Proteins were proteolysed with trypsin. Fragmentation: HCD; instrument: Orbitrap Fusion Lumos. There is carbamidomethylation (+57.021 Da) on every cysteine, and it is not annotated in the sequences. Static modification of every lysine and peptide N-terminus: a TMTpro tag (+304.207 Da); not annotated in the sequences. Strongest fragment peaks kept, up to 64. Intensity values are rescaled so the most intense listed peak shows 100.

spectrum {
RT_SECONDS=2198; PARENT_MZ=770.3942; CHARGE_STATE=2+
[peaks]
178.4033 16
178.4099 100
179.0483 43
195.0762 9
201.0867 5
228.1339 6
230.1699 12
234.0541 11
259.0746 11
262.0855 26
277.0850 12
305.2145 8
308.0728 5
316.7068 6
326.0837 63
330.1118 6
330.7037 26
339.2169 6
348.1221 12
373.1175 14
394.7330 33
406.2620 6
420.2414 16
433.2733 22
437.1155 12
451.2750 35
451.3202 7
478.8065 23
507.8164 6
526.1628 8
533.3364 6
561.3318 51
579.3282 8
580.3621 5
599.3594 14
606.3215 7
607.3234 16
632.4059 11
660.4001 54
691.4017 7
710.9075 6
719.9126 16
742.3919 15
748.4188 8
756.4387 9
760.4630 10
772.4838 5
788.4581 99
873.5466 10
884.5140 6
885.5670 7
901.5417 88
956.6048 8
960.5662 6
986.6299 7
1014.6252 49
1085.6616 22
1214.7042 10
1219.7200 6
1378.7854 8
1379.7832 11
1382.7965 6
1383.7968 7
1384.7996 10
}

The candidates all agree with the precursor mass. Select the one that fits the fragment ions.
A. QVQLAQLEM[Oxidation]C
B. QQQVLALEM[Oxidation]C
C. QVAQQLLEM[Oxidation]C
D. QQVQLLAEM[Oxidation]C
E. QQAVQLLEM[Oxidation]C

Answer D: QQVQLLAEM[Oxidation]C. Count of matched b and y ions: 6 for A, 8 for B, 5 for C, 11 for D and 6 for E.

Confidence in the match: very strong, 99%
Fragment matches: 179.0483 [y1], 326.0837 [y2], 526.1628 [y4], 433.2733 [b1], 561.3318 [b2], 660.4001 [b3], 788.4581 [b4], 901.5417 [b5], 1014.6252 [b6], 1085.6616 [b7], 1214.7042 [b8], 262.0855 [y2-CH4SO], 308.0728 [y2-H2O], 437.1155 [y3-H2O], 884.5140 [b5-NH3], 533.3364 [a2], 632.4059 [a3], 760.4630 [a4], 873.5466 [a5], 986.6299 [a6], 201.0867 [AE internal], 228.1339 [QV internal], 259.0746 [EM[Oxidation]-H2O internal], 277.0850 [EM[Oxidation] internal], 330.1118 [AEM[Oxidation]-H2O internal], 348.1221 [AEM[Oxidation] internal], 305.2145 [tag ion]